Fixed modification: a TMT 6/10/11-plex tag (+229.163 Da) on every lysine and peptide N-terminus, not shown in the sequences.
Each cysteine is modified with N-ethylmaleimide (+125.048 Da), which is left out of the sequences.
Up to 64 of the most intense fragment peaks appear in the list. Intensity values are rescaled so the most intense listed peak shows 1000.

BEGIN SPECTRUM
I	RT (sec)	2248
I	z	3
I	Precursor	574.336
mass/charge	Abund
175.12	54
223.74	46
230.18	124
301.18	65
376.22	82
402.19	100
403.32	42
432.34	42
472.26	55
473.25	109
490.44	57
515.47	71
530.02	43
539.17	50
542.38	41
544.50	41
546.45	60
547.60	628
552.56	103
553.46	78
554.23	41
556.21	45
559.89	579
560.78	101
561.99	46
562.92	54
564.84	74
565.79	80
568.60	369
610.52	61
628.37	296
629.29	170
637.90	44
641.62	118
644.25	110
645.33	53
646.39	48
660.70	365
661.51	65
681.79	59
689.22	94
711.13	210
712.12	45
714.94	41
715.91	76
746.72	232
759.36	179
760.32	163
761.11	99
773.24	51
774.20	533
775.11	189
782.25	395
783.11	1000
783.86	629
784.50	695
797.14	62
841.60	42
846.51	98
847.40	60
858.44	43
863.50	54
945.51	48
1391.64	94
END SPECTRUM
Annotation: 547.60 -> y7++; 774.20 -> b10++; 568.60 -> p-H2O+++; 660.70 -> y9++; 628.37 -> b4; 711.13 -> y10++; 759.36 -> b5; 402.19 -> b2; 846.51 -> y5-NH3; 301.18 -> b1; 847.40 -> y5-NH3 isotope; 175.12 -> y1; 863.50 -> y5; 945.51 -> b7; 858.44 -> b6; 432.34 -> y5++
Proposed peptide: ATPEMVSMLKR 0.99
Modified residues: only the fixed ones | Theoretical neutral mass: 1719.9781 Da | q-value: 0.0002 | Source protein: Glutaryl-CoA dehydrogenase, mitochondrial (Gcdh, Q60759) | Organism: Mus musculus | Neutral mass: 1719.986 Da | Order not fixed by the main ion series: P3-E4, M8-K10

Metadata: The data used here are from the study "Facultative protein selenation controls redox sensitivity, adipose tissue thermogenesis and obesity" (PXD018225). Species sampled: Mus musculus. The proteins were cleaved with trypsin. The peptide ions were fragmented by CID; the mass spectrometer was LTQ Orbitrap Velos. Fragment tolerance: 0.5 m/z.